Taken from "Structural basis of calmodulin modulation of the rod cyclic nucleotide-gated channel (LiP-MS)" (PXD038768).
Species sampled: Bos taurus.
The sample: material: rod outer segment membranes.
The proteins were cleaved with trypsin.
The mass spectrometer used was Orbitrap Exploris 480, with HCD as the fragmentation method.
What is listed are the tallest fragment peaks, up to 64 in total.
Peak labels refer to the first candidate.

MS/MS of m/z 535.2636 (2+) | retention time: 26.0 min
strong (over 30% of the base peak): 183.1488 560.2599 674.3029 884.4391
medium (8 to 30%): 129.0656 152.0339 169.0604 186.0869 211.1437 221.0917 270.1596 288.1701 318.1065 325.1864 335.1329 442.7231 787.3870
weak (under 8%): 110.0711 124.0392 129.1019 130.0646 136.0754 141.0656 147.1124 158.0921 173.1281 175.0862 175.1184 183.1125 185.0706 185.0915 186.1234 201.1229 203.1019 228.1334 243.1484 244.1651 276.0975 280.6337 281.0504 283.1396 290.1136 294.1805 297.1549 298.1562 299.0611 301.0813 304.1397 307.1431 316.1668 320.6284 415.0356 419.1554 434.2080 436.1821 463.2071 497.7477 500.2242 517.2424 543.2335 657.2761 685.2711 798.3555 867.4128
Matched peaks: 175.1184 y1 | 463.2071 y3 | 560.2599 y4 | 280.6337 y4++ | 674.3029 y5 | 787.3870 y6 | 884.4391 y7 | 442.7231 y7++ | 186.0869 b2 | 283.1396 b3 | 543.2335 y4-NH3 | 657.2761 y5-NH3 | 867.4128 y7-NH3 | 434.2080 y7-NH3++ | 169.0604 b2-NH3 | 158.0921 a2 | 183.1488 internal-PI-CO | 211.1437 internal-PI | 228.1334 internal-IN | 325.1864 internal-PIN
Top hit: GQPINPQC[+57.0215]R, secure
Chemical formula: C43H72N16O14S
Calculated monoisotopic mass: 1068.5135 Da
Precursor mass error: -0.8 ppm
Share of listed intensity explained: 70%
Cleavages seen: 6 of 8
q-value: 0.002
Protein match: V-type proton ATPase subunit B, brain isoform (ATP6V1B2, P31408)
Organism: Bos taurus
Precursor neutral mass: 1068.513 Da
Order taken from the database: G1-Q2, Q7-C8